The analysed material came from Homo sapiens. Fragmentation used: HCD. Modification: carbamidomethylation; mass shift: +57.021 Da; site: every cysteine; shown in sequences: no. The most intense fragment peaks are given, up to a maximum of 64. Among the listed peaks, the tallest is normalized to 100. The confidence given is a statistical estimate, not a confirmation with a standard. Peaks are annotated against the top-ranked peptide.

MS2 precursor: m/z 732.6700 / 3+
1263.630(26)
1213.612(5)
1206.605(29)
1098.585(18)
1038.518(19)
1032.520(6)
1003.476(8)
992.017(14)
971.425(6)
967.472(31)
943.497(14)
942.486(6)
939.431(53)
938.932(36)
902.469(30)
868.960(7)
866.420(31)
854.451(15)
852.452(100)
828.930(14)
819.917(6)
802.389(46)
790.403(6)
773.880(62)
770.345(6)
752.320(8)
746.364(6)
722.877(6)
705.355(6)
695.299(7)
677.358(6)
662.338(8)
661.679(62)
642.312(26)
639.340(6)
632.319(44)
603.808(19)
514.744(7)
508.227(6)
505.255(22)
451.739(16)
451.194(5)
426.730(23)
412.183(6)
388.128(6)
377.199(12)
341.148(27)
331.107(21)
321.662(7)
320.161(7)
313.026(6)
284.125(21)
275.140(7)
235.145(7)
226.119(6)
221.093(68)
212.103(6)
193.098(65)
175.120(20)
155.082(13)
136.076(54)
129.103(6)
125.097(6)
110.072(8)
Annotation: y1 +R (175.120); y3 +AM (377.199); y4 +Q (505.255); y5 +H (642.312); y5^2 (321.662); y7 +PL (852.452); y7^2 (426.730); y8 +D (967.472); y9 +A (1038.518); y11 +PA (1206.605); y11^2 (603.808); y12 +G (1263.630); y12^2 (632.319); y15^2 +PGE (773.880); y16^2 +G (802.389); y18^2 +GA (866.420); int(GP) (155.082); int(GPG) (212.103); int(AGP) (226.119); int(PGE) (284.125); int(GPGE) (341.148); imm. H (110.072); imm. Y (136.076)
Best match: (ac)-YVCGAGPGEGPAADPLHQAMR
P(correct): 99%
Elemental formula: C93H142N28O30S2 | Precursor mass error: -0.3 ppm | From protein: Bcl-2-like protein 2 (BCL2L2, Q92843) | Species: Homo sapiens | Neutral mass: 2194.988 Da | Order not fixed by the main ion series: Y1-C3, G4-A5, P7-E9, P11-A12, P15-L16, A19-M20